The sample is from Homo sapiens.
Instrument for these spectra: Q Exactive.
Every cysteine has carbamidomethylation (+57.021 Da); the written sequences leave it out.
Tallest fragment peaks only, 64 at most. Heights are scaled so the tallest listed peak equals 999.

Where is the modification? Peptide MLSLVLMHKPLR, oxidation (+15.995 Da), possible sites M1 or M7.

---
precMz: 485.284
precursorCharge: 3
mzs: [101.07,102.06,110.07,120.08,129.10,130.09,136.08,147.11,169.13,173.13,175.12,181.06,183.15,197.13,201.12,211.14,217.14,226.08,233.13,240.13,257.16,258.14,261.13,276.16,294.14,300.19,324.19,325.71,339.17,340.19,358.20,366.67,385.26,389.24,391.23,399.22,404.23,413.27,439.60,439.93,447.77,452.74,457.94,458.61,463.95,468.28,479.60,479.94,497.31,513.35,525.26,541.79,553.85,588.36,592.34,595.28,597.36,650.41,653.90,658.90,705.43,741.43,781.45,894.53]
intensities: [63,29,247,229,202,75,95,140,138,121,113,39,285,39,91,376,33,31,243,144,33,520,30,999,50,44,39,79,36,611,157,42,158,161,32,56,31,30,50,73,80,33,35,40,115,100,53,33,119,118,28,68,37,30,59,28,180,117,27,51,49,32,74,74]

The modification is on M1: M[Oxidation]LSLVLMHKPLR. The site that agrees with y7++ at 447.77, y8++ at 497.31 and y10++ at 597.36 is M1 and not M7.

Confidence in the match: near certain
Peak labels:
| m/z | ion |
|---|---|
| 110.07 | H immonium |
| 175.12 | y1 |
| 197.13 | b2-CH4SO |
| 233.13 | a2 |
| 261.13 | b2 |
| 300.19 | internal SLV |
| 325.71 | y5++ |
| 385.26 | y3 |
| 391.23 | y6++ |
| 413.27 | internal LSLV |
| 447.77 | y7++ |
| 463.95 | precursor-CH4SO+++ |
| 497.31 | y8++ |
| 513.35 | y4 |
| 553.85 | y9++ |
| 588.36 | y10-H2O++ |
| 597.36 | y10++ |
| 650.41 | y5 |
| 653.90 | y11++ |
| 781.45 | y6 |
| 894.53 | y7 |